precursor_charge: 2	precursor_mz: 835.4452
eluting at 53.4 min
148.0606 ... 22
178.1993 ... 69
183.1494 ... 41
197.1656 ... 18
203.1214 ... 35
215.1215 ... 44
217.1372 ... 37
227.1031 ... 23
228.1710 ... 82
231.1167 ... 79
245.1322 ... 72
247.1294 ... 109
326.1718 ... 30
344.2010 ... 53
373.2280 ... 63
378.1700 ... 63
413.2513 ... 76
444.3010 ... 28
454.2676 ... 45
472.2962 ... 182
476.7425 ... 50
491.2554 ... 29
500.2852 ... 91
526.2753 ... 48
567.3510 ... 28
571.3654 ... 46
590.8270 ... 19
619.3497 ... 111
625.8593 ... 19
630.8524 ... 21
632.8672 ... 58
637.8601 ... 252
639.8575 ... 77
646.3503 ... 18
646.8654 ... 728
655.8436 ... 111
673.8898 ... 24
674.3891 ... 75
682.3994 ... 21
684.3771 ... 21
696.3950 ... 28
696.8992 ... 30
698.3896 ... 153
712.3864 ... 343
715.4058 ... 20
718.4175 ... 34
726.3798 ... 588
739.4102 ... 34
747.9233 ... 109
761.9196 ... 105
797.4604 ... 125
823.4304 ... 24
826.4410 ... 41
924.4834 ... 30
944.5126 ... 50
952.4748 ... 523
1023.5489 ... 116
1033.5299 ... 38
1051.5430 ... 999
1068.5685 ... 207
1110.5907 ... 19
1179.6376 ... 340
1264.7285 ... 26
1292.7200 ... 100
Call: (ac)-TIRSPEPEVKIMVE
Probability: 0.99
Modifications: acetylation on the N-terminus; Elemental formula: C73H124N18O24S; Error: +0.1 ppm; Share of listed intensity explained: 82%; Protein: Photosystem I P700 chlorophyll a apoprotein A1 (psaA, Q8MFA3); Protein positions: 2-15; Species: Physcomitrium patens; Measured neutral mass: 1668.876 Da
Annotation: b9+ at 1051.54, b11++ at 646.87, b6+ at 726.38, b8+ at 952.47, b12++ at 712.39, b10+ at 1179.64, b11-H2O++ at 637.86, int. VKIM at 472.30, int. PEVKIM at 698.39, a9+ at 1023.55, y5+ at 619.35, y2+ at 247.13, b13++ at 761.92, b11+ at 1292.72, b4+ at 500.29, int. VK at 228.17, int. MV at 231.12, b3+ at 413.25, int. IM at 245.13, int. KIM at 373.23, y3+ at 378.17, int. IMV at 344.20, y8+ at 944.51, b8++ at 476.74, b9++ at 526.28, int. PEVK at 454.27, precursor-H2O++ at 826.44, b9-H2O+ at 1033.53, int. IM-CO at 217.14, int. MV-CO at 203.12, y6+ at 718.42, int. PEV at 326.17, a8+ at 924.48, y4+ at 491.26, int. PEVKI at 567.35, a11+ at 1264.73, b7+ at 823.43, int. PE at 227.10, y1+ at 148.06

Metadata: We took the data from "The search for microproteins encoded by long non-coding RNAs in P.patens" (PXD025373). Taxon: Physcomitrium patens. Sample details: material: gametophore; extract: endogenous peptides. The samples were not digested with a protease. The mass spectrometer used was Q Exactive HF, with HCD as the fragmentation method.